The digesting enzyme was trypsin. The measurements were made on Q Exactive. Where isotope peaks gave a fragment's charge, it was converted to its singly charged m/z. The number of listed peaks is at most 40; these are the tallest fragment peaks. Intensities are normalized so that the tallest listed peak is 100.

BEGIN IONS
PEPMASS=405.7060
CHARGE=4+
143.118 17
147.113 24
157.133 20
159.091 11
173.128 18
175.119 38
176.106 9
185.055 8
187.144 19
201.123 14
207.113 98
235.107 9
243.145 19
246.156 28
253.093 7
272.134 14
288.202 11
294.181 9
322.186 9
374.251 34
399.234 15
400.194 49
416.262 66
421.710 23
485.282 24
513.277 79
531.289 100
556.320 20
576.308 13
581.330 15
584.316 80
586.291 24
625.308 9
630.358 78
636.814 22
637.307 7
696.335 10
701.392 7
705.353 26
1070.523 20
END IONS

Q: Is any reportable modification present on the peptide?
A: No, there is none to report.

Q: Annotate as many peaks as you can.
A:
| m/z | ion |
|---|---|
| 147.113 | y1 |
| 374.251 | y3 |
| 576.308 | y5 |
| 705.353 | y6 |
| 421.710 | y7²⁺ |
| 1070.523 | y9 |
| 586.291 | y10²⁺ |
| 636.814 | y11²⁺ |
| 201.123 | b2 |
| 173.128 | a2 |

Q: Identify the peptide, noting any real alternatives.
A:
#1 ISFTTLDHESDARK: secure

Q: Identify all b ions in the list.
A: b2.

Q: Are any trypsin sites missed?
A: The number of missed sites is 1: after R13.

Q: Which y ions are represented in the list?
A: y1, y3, y5, y6, y7, y9, y10 and y11.

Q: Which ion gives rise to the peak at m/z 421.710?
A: At m/z 421.710: y7²⁺, corresponding to the last 7 residues (HESDARK), charge 2+.